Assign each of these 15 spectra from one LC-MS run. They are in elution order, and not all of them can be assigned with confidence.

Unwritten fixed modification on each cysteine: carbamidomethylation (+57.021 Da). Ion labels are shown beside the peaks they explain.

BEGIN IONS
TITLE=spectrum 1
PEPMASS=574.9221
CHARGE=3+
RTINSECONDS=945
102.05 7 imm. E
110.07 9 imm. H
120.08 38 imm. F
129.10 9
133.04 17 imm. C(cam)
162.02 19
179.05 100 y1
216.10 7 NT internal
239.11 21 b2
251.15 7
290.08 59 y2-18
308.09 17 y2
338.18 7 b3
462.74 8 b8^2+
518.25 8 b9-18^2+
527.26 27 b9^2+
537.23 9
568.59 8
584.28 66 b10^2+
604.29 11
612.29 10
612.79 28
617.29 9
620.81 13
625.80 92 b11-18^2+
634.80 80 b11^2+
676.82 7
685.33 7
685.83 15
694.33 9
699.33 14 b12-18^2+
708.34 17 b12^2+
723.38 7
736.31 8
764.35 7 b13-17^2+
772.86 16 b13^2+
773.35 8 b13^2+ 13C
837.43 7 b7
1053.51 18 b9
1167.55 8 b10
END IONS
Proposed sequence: THVRTQNSENTFEC, probability 99%
Monoisotopic mass: 1721.7427 Da | Precursor mass error: +1.0 ppm | Cleavage: one end was not made by the enzyme | Order not fixed by the main ion series: T1-H2, R4-N7

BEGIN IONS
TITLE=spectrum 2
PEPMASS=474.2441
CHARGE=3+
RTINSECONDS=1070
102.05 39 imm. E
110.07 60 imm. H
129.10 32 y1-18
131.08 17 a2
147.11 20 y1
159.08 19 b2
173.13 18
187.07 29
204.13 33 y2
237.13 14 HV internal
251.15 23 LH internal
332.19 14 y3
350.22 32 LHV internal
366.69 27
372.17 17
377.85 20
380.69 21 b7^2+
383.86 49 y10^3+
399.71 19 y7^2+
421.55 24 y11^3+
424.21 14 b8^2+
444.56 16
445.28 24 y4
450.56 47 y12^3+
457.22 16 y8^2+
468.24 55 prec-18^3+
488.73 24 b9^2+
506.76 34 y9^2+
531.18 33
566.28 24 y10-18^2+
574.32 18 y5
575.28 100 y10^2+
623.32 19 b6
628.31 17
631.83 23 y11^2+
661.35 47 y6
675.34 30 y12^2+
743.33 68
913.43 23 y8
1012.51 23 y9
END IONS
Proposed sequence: ASLHVDHSELQGK, probability 99%
Monoisotopic mass: 1419.7106 Da | Precursor mass error: -0.1 ppm | Cleavage: one end was not made by the enzyme | Order not fixed by the main ion series: none

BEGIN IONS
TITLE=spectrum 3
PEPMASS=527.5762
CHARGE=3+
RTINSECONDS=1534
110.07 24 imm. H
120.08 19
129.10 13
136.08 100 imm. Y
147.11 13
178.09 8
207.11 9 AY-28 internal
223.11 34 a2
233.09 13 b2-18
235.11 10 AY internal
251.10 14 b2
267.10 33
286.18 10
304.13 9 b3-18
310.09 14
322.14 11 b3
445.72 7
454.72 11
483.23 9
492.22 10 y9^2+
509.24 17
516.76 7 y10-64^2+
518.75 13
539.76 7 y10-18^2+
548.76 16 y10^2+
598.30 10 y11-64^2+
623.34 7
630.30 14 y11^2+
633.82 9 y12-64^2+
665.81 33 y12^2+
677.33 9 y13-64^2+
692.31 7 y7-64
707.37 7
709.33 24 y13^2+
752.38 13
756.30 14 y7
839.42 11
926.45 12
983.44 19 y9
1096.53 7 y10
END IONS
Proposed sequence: YSAYLNIHM[+15.9949]GTHTG, probability 90%
Monoisotopic mass: 1579.7089 Da | Precursor mass error: -1.4 ppm | Cleavage: one end was not made by the enzyme | Order not fixed by the main ion series: N6-I7, H8-G14

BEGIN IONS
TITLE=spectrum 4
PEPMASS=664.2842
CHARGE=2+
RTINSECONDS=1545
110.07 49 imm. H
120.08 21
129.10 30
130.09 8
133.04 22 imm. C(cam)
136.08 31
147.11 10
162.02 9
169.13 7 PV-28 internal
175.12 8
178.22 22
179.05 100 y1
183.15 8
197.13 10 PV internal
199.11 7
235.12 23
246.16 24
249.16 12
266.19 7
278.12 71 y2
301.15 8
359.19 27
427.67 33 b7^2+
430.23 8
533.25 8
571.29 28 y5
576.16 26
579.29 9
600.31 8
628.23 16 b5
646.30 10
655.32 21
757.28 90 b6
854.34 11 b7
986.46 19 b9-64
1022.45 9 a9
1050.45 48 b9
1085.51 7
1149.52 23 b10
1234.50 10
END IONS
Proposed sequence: HEM[+15.9949]VDEPPVVC, probability 99%
Monoisotopic mass: 1326.5584 Da | Precursor mass error: -3.4 ppm | Cleavage: one end was not made by the enzyme | Order not fixed by the main ion series: H1-D5, P8-V9

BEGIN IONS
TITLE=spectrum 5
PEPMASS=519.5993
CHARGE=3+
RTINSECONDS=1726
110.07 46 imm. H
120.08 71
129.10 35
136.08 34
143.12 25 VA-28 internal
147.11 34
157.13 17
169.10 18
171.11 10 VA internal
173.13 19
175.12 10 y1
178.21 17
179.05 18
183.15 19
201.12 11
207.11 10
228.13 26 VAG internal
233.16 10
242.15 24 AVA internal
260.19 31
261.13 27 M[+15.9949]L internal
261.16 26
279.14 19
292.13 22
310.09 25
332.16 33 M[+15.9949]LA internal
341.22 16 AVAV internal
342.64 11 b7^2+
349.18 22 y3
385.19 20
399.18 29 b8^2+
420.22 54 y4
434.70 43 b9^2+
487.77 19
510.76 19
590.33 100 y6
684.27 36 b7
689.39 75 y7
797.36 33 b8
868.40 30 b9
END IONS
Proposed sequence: GDHVAGM[+15.9949]LAVAVASSR, probability 90%
Monoisotopic mass: 1555.7777 Da | Precursor mass error: -1.0 ppm | Cleavage: one end was not made by the enzyme | Order not fixed by the main ion series: G1-M7, A11-V12

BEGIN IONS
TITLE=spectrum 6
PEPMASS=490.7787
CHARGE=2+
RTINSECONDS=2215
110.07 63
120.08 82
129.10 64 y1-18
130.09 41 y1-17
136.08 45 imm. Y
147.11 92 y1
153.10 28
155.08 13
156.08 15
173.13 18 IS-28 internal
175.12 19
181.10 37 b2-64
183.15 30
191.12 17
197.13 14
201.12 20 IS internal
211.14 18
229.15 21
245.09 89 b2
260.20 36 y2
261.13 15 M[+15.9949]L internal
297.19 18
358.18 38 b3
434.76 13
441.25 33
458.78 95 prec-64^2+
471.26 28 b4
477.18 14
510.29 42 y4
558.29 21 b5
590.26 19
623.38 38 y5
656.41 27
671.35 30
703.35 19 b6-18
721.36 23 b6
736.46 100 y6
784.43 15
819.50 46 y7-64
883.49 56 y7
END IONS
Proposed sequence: PM[+15.9949]LISYLK, probability 99%
Monoisotopic mass: 979.5412 Da | Precursor mass error: +1.6 ppm | Cleavage: one end was not made by the enzyme | Order not fixed by the main ion series: none

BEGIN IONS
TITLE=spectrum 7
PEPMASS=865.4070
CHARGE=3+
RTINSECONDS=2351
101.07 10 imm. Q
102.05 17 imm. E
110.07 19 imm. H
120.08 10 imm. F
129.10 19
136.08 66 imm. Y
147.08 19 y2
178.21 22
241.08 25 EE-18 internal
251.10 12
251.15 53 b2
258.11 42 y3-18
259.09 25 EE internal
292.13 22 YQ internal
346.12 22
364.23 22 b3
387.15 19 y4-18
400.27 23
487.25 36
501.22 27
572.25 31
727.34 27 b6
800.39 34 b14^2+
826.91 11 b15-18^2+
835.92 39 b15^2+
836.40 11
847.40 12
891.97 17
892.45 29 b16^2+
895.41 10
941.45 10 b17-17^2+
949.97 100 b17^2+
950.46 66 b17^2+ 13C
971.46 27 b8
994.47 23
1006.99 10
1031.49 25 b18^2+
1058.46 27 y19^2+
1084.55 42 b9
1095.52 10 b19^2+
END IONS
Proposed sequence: LHIDM[+15.9949]TPFLKESGNALDYQEEAG, probability 99%
Monoisotopic mass: 2593.2006 Da | Precursor mass error: -0.6 ppm | Cleavage: one end was not made by the enzyme | Order not fixed by the main ion series: L1-H2, M5-T6, P7-F8, K10-N14, A22-G23

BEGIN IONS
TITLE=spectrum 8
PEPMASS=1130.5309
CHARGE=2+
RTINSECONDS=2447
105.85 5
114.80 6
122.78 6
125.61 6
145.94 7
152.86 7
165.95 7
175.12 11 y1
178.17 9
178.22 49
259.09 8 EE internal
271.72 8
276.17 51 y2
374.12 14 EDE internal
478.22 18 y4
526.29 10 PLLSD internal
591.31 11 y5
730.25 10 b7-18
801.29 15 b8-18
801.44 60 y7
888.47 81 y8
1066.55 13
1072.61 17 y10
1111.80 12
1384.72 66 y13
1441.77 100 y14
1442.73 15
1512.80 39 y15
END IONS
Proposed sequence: SSEDEEAAGPSQALSPLLSDTR, probability 90%
Monoisotopic mass: 2259.0503 Da | Precursor mass error: -1.3 ppm | Cleavage: one end was not made by the enzyme | Order not fixed by the main ion series: S1-A7, P10-Q12, A13-L14, P16-L17, S19-D20

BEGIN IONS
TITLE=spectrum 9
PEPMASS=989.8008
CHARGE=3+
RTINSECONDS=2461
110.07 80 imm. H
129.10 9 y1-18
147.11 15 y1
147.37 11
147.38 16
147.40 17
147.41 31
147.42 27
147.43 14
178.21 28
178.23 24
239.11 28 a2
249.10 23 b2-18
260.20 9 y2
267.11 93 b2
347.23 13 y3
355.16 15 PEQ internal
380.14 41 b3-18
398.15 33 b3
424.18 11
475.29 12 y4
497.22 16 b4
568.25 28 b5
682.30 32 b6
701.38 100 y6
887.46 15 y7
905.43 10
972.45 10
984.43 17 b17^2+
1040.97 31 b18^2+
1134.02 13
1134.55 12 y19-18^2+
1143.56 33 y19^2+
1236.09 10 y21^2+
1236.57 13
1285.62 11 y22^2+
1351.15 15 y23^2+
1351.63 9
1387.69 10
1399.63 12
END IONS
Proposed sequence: HEMVANPSVLCSHFN[+0.9840]QDLWPEQSIK, probability 55%; or HEMVANPSVLCSHFNQ[+0.9840]DLWPEQSIK, probability 35%

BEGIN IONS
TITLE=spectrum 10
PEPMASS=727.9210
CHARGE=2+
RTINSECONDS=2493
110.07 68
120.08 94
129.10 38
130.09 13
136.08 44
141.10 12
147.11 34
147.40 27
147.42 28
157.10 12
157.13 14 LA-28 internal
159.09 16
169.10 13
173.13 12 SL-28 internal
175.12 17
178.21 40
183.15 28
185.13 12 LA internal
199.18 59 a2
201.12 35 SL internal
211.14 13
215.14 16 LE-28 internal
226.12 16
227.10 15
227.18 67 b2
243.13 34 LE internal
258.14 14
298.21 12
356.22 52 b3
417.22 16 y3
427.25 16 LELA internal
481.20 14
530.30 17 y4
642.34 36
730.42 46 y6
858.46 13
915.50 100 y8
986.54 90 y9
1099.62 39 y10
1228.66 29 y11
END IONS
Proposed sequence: LLELAGQSLLRNQ, probability 99%
Monoisotopic mass: 1453.8253 Da | Precursor mass error: +1.5 ppm | Cleavage: one end was not made by the enzyme | Order not fixed by the main ion series: G6-Q7, S8-L9, R11-Q13

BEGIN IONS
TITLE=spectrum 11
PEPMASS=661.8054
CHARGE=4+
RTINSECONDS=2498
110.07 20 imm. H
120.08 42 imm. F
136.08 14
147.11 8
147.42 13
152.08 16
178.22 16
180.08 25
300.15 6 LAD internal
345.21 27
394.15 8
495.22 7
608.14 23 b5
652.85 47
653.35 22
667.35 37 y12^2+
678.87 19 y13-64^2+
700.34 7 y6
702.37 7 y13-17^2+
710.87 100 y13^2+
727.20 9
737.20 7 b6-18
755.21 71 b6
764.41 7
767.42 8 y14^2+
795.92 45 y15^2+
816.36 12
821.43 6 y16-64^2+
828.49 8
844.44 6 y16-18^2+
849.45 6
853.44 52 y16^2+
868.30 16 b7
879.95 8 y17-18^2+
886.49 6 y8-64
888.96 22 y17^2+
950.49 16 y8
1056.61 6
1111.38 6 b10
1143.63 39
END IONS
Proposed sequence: CDDCGFLADGLSGLNVHIAM[+15.9949]KHPT, probability 90%
Monoisotopic mass: 2643.1880 Da | Precursor mass error: +1.7 ppm | Cleavage: one end was not made by the enzyme | Order not fixed by the main ion series: C1-G5, G13-V16, H17-I18, A19-T24

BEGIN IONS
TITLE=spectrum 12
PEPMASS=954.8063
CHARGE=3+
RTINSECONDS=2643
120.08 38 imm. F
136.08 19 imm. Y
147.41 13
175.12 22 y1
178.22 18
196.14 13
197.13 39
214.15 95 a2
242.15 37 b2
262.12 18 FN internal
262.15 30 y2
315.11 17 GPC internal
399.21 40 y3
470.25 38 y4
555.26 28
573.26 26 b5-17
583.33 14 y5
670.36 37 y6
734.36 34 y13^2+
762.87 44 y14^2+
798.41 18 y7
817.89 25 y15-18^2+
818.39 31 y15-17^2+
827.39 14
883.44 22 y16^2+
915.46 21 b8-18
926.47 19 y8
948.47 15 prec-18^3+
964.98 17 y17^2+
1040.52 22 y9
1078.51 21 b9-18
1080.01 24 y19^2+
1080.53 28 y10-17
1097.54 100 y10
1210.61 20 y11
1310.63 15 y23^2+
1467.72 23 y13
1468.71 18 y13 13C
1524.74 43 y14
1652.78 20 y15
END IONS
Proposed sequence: QIFNSLTEYIQGPCIGNQQSLAHSR picked at isotope +1, probability 90%
Monoisotopic mass: 2860.3926 Da | Order not fixed by the main ion series: Q1-I2, F3-L6, T7-E8, P13-C14

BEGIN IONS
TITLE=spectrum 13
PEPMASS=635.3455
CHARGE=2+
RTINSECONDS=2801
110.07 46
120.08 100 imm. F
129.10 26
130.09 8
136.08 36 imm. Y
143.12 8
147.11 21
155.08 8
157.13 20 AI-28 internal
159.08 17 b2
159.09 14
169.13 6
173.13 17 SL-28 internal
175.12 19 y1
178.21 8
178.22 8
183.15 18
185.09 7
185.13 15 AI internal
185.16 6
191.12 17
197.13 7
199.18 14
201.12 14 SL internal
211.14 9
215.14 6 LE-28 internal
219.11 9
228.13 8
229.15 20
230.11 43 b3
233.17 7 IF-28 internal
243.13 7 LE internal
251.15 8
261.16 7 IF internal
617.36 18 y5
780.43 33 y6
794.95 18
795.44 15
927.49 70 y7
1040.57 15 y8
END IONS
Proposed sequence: SAAIFYLESLR, probability 99%
Monoisotopic mass: 1268.6765 Da | Precursor mass error: -0.0 ppm | Cleavage: one end was not made by the enzyme | Order not fixed by the main ion series: S1-A2, L7-L10

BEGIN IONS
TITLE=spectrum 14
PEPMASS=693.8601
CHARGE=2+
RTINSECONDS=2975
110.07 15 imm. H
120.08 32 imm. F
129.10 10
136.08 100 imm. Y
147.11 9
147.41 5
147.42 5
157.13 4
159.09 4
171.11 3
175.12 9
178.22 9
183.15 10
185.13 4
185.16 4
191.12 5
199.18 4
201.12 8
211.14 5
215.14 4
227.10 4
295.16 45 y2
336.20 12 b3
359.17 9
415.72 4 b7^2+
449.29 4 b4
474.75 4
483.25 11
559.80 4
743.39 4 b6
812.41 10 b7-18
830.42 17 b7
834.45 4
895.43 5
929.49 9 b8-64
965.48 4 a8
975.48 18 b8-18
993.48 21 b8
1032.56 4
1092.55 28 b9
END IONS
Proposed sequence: VVHLFM[+15.9949]SYVYL, probability 99%
Monoisotopic mass: 1385.7053 Da | Precursor mass error: +0.2 ppm | Cleavage: one end was not made by the enzyme | Order not fixed by the main ion series: V1-H3, F5-M6, Y10-L11

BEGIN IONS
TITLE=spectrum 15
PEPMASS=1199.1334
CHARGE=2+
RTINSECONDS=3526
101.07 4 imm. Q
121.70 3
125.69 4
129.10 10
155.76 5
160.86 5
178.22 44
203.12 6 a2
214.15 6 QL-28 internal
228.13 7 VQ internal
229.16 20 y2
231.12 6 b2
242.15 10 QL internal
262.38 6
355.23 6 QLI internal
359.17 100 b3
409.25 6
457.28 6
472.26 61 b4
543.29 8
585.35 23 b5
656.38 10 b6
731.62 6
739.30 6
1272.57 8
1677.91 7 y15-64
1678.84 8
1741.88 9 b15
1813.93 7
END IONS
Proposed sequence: MVQLIAPLEVM[+15.9949]WNEAADLKPL, probability 90%
Monoisotopic mass: 2396.2484 Da | Precursor mass error: +1.6 ppm | Cleavage: one end was not made by the enzyme | Order not fixed by the main ion series: M1-V2, P7-A15, A16-K19, P20-L21

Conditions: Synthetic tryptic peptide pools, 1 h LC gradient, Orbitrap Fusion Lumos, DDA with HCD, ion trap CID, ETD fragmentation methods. Conditions of this sample: run type: standard; material: synthetic tryptic peptide pool. Fragmentation | HCD. The sample consists of synthetic peptides.